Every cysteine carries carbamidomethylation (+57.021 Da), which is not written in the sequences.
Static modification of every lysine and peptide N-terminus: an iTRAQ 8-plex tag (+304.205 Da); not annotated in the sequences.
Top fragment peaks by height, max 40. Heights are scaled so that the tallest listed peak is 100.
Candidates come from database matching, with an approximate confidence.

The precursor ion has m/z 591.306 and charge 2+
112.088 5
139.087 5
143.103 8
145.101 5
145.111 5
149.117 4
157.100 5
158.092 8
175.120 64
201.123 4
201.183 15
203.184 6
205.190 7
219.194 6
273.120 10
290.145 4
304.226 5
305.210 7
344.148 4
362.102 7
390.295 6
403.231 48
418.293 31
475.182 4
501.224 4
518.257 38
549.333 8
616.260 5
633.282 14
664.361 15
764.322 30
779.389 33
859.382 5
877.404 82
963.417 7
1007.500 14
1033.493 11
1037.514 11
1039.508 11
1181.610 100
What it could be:
#1 IMDDLDR (70%)
#2 LMDDLDR (30%)
Observed mass: 1180.597 Da
Peak assignments (first sequence):
112.088 5 imm. R-NH3
139.087 5 ?
143.103 8 ?
145.101 5 ?
145.111 5 ?
149.117 4 ?
157.100 5 ?
158.092 8 y1-NH3
175.120 64 y1
201.123 4 ?
201.183 15 ?
203.184 6 ?
205.190 7 ?
219.194 6 ?
273.120 10 y2-NH3
290.145 4 y2
304.226 5 ?
305.210 7 tag ion
344.148 4 ?
362.102 7 internal MDD
390.295 6 ?
403.231 48 y3
418.293 31 b1
475.182 4 internal MDDL
501.224 4 y4-NH3
518.257 38 y4
549.333 8 b2
616.260 5 y5-NH3
633.282 14 y5
664.361 15 b3
764.322 30 y6
779.389 33 b4
859.382 5 ?
877.404 82 ?
963.417 7 ?
1007.500 14 b6
1033.493 11 ?
1037.514 11 ?
1039.508 11 ?
1181.610 100 p

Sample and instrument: Sample from Felis catus. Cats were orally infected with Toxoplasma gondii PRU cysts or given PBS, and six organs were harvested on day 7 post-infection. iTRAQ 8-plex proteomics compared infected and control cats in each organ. Experimental condition: time: 7 days post-infection. Protease for the digest: trypsin. The instrument was TripleTOF 5600.